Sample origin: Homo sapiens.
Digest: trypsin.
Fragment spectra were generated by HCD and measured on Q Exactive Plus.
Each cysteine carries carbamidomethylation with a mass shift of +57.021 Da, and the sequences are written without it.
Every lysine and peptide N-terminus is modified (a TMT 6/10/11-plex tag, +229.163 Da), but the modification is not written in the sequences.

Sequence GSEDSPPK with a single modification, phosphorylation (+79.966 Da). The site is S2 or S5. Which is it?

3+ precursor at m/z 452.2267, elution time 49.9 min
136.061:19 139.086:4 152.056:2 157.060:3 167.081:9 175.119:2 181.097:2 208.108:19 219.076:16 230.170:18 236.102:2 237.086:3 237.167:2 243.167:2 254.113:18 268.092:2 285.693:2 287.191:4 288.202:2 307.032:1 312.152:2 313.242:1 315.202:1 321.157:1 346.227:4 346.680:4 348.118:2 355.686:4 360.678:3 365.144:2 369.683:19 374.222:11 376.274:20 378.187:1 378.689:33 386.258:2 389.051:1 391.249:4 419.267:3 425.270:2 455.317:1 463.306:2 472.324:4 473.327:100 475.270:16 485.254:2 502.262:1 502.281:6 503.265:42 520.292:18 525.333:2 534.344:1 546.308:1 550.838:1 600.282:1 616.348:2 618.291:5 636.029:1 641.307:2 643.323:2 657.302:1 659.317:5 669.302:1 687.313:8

Result: site S5, GSEDS[Phospho]PPK. S5 accounts for b(2) at 374.222, b(3) at 503.265 and b(4) at 618.291, which S2 cannot do.

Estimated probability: 0.99
Peak identities:
230.170,whole tag
237.167,y(2)++
285.693,y(3)++
287.191,b(1)
346.227,a(2)
360.678,y(4)-NH3++
374.222,b(2)
376.274,y(1)
455.317,y(2)-H2O
473.327,y(2)
475.270,a(3)
485.254,b(3)-H2O
503.265,b(3)
600.282,b(4)-H2O
618.291,b(4)
687.313,b(5)-H3PO4